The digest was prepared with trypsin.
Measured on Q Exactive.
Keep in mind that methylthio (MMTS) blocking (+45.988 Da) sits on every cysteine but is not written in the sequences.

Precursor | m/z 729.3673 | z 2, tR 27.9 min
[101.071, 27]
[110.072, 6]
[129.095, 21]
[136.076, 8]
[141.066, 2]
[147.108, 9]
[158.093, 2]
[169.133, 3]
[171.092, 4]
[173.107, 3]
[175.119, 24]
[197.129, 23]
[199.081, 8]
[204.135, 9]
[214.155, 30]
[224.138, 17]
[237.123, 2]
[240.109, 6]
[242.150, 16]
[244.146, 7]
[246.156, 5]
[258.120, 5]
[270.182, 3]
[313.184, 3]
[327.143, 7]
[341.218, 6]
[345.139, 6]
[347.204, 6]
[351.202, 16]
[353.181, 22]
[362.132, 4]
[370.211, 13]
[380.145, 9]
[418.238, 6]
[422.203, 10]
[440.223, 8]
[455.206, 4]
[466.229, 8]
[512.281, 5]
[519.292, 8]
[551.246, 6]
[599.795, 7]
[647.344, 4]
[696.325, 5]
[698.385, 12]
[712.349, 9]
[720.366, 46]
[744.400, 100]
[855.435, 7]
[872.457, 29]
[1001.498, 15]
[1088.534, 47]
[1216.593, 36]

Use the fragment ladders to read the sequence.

The 2+ precursor ion, m/z 729.3673, has neutral mass 1456.720 Da.

y ladder, read from the C-terminal end, beginning with water plus a proton (19.018):
y1 175.119: +156.101 = R
y2 246.156: +71.037 = A
y3 347.204: +101.048 = T
y4 418.238: +71.034 = A
y5 519.292: +101.054 = T
y6 647.344: +128.052 = Q
y7 744.400: +97.056 = P
y8 872.457: +128.057 = Q
y9 1001.498: +129.041 = E
y10 1088.534: +87.036 = S
y11 1216.593: +128.059 = Q
Step from the final y ion to the whole peptide (MH+): 241.13 = a mass that would fit L/I + Q

b ions in order from the N-terminus, measured from a proton (1.007):
b2 242.150: +241.143 = a mass that would fit L/I + Q
b3 370.211: +128.061 = Q

So far the sequence reads [241.143 Da]QSEQPQTATAR, with masses in place of the unread parts.

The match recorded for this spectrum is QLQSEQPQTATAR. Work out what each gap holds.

241.143 = QL (calculated 241.143)
The whole peptide comes to 1456.727 Da, against 1456.720 measured.

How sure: 99%
Fragment assignments: 744.40 is y7+, 1088.53 is y10+, 720.37 is prec-H2O++, 1216.59 is y11+, 214.16 is a2+, 872.46 is y8+, 101.07 is a1+, 175.12 is y1+, 353.18 is b3-NH3+, 224.14 is b2-H2O+, 242.15 is b2+, 1001.50 is y9+, 370.21 is b3+, 519.29 is y5+, 855.44 is y8-NH3+, 599.80 is y11-H2O++, 347.20 is y3+, 418.24 is y4+, 345.14 is internal-QSE, 696.33 is b6-H2O+, 246.16 is y2+, 647.34 is y6+, 158.09 is y1-NH3+